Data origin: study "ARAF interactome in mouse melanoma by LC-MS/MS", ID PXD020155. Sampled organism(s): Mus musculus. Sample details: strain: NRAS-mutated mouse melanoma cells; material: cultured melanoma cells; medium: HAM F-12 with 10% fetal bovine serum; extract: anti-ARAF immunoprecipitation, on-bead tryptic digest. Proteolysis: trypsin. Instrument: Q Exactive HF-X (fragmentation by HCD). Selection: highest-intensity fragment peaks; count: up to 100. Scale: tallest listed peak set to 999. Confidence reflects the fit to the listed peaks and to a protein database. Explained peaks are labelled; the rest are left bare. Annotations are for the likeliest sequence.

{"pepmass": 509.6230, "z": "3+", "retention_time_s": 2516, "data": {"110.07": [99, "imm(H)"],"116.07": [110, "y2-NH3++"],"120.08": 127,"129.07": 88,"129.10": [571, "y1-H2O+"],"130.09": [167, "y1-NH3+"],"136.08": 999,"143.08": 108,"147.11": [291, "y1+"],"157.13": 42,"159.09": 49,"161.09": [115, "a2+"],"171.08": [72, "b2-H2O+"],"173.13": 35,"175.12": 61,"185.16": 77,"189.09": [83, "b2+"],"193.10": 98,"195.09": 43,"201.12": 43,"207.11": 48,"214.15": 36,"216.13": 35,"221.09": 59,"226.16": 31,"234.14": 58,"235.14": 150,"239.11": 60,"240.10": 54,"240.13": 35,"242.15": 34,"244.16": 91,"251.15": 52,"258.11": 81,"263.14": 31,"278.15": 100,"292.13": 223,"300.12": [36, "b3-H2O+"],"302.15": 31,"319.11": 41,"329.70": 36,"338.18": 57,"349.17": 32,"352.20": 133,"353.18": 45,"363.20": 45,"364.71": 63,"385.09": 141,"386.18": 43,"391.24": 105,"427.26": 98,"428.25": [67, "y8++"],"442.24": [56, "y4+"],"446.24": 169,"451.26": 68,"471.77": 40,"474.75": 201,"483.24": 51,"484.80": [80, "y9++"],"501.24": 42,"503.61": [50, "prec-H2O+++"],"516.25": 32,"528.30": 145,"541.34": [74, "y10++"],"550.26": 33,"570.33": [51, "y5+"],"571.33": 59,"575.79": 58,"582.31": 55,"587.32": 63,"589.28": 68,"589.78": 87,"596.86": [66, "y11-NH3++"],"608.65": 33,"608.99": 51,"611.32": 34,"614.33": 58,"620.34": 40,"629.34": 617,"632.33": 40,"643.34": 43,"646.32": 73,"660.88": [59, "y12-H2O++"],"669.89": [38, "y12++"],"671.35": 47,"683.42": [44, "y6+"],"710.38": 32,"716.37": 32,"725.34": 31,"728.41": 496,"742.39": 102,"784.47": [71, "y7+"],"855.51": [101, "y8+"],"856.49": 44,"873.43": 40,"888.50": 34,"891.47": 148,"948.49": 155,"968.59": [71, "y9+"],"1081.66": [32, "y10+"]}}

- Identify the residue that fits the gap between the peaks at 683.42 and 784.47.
  The interval measures 101.05 and matches threonine (T), residue mass 101.05.

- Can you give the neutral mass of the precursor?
  1525.847 Da, where the mass equals 3 times (m/z − 1.00728).

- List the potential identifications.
  STEQILATLKGHTK (prob. 0.99)